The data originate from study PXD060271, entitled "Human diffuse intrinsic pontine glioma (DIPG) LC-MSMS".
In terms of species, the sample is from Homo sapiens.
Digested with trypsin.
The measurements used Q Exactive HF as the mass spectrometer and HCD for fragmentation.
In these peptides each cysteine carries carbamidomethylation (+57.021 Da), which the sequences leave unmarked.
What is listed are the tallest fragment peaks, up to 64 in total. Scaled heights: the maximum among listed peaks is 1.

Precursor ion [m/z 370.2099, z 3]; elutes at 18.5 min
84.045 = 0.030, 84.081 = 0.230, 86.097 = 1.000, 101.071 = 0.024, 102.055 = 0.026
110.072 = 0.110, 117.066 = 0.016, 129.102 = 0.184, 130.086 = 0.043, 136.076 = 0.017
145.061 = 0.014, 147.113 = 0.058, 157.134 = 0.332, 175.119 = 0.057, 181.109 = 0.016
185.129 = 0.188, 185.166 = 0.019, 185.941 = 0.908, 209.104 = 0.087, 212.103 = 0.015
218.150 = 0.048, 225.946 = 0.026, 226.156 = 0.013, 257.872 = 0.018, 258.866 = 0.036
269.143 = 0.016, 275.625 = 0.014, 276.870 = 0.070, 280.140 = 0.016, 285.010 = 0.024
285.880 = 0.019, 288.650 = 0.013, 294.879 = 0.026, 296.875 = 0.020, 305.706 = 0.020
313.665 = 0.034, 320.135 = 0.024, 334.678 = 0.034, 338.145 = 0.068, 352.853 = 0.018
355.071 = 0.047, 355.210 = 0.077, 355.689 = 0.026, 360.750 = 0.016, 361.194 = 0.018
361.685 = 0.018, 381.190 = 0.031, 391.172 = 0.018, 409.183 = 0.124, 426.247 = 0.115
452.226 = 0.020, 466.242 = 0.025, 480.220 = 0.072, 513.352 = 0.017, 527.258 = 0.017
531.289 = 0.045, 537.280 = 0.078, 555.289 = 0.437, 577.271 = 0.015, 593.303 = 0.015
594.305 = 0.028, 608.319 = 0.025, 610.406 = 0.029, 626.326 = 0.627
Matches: {"KVVEHSNPAK": "50%", "none of these": "50%"}
Observed mass: 1107.608 Da
Fragment matches:
84.045 immonium E-H2O
84.081 immonium K-NH3
102.055 immonium E
110.072 immonium H
129.102 y1-H2O
130.086 y1-NH3
147.113 y1
218.150 y2